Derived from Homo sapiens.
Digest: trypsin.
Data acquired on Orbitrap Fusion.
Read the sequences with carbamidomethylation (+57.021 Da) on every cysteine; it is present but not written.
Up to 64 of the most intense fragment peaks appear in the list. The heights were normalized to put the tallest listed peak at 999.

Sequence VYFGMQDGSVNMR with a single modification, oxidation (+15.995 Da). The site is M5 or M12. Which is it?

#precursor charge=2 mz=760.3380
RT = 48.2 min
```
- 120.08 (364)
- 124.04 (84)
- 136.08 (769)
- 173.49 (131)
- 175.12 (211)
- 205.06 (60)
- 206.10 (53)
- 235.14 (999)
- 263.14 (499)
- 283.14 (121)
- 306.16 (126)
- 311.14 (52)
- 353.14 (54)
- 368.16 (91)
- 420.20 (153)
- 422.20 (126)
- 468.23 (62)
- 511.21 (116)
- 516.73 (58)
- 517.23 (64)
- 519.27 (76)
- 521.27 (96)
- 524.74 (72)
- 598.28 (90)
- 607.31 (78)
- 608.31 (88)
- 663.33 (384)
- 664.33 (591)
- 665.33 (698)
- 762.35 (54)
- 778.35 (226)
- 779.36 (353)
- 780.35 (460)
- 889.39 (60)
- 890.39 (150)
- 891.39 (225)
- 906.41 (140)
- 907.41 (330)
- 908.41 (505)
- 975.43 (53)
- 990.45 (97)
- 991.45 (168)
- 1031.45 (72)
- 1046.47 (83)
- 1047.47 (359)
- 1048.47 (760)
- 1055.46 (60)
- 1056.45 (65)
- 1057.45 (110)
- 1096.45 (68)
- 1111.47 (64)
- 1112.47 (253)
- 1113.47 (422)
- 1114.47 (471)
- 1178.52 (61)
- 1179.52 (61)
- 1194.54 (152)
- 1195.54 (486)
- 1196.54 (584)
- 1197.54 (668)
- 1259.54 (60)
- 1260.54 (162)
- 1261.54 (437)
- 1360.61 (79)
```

The site of modification is M5; the peptide is VYFGM[Oxidation]QDGSVNMR. Ion(s) y3 at 420.20, y6 at 663.33 and y7 at 778.35: match for M5, no match for M12.

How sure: 0.99
Fragment annotation: 175.12 (y1); 306.16 (y2); 420.20 (y3); 519.27 (y4); 663.33 (y6); 778.35 (y7); 906.41 (y8); 263.14 (b2); 1046.47 (y10-CH4SO); 235.14 (a2); 368.16 (int. YFG); 120.08 (immonium F); 136.08 (immonium Y)